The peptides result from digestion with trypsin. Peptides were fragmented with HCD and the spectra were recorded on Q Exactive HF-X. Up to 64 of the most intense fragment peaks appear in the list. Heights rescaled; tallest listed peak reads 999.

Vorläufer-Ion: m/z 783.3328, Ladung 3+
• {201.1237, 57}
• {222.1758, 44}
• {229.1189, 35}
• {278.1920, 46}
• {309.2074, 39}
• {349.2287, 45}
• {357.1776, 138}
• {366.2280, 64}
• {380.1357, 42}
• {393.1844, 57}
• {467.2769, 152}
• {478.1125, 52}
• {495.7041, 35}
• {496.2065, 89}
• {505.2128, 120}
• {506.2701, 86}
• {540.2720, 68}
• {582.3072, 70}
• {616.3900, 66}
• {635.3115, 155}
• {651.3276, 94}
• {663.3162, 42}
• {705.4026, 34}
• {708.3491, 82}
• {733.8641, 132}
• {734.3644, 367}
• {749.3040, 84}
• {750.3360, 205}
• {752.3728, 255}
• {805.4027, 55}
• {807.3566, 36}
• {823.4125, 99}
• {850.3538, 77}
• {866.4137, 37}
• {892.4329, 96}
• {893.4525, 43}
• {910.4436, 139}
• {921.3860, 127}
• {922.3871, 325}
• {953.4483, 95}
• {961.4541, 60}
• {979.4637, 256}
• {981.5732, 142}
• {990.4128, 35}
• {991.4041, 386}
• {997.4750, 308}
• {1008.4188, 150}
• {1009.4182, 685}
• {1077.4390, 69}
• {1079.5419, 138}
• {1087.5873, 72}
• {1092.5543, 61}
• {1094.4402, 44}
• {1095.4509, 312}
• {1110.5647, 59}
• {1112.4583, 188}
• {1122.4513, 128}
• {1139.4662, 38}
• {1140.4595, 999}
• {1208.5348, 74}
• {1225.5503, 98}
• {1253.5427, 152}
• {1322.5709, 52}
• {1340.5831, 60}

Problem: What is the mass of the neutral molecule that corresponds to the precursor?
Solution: The expression (m/z − 1.00728) × 3 evaluates to 2346.977 Da.

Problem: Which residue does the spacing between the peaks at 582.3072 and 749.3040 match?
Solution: The match is serine (S) with phosphorylation: gap 166.9968, residue mass 166.9984.

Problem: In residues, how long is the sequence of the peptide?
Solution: Residues: 22.

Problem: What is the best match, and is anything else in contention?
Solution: R[Label:13C(6)]DDIEDGDSMISSATS[Phospho]DTGSAK[Label:2H(4)], 98%

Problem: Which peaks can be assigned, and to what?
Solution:
m/z 201.1237: internal IS
m/z 222.1758: y2
m/z 229.1189: internal DI
m/z 309.2074: y3
m/z 366.2280: y4
m/z 393.1844: b3
m/z 467.2769: y5
m/z 495.7041: y10-H2O²⁺
m/z 496.2065: b9-H2O²⁺
m/z 505.2128: b9²⁺
m/z 506.2701: b4
m/z 582.3072: y6
m/z 635.3115: b5
m/z 651.3276: y7-H3PO4
m/z 749.3040: y7
m/z 750.3360: b6
m/z 752.3728: y8-H3PO4
m/z 807.3566: b7
m/z 823.4125: y9-H3PO4
m/z 850.3538: y8
m/z 910.4436: y10-H3PO4
m/z 921.3860: y9
m/z 922.3871: b8
m/z 990.4128: y10-H2O
m/z 991.4041: b9-H2O
m/z 997.4750: y11-H3PO4
m/z 1008.4188: y10
m/z 1009.4182: b9
m/z 1077.4390: y11-H2O
m/z 1095.4509: y11
m/z 1110.5647: y12-H3PO4
m/z 1112.4583: a10
m/z 1122.4513: b10-H2O
m/z 1140.4595: b10
m/z 1208.5348: y12
m/z 1225.5503: a11
m/z 1253.5427: b11
m/z 1322.5709: b12-H2O
m/z 1340.5831: b12